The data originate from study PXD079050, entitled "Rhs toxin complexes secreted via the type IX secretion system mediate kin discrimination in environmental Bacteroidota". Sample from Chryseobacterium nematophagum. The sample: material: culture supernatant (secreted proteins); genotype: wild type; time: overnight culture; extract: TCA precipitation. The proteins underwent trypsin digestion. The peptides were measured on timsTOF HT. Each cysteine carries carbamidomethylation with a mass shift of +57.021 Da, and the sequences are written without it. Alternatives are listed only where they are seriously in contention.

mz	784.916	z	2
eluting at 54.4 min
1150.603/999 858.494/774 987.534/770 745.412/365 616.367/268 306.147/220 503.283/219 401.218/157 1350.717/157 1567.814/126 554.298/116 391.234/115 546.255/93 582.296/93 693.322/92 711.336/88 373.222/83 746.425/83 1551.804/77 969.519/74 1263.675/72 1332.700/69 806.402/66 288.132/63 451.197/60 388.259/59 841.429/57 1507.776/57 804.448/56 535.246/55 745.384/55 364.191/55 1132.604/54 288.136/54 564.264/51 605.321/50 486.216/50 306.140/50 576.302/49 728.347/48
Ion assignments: 288.136: b3-H2O; 306.147: b3; 388.259: y3; 401.218: b4-H2O; 503.283: y4; 554.298: a5; 582.296: b5; 616.367: y5; 693.322: b6-H2O; 711.336: b6; 745.412: y6; 806.402: b7-H2O; 858.494: y7; 969.519: y8-H2O; 987.534: y8; 1132.604: y9-H2O; 1150.603: y9; 1263.675: y10; 1332.700: y11-H2O; 1350.717: y11
Interpretation: AFSLYELELDQIK, 0.99
Modified residues: none | Backbone bonds with an ion: 9 of 12 | Observed mass: 1567.817 Da | Stretches of unproven order: A1-F2, Q11-K13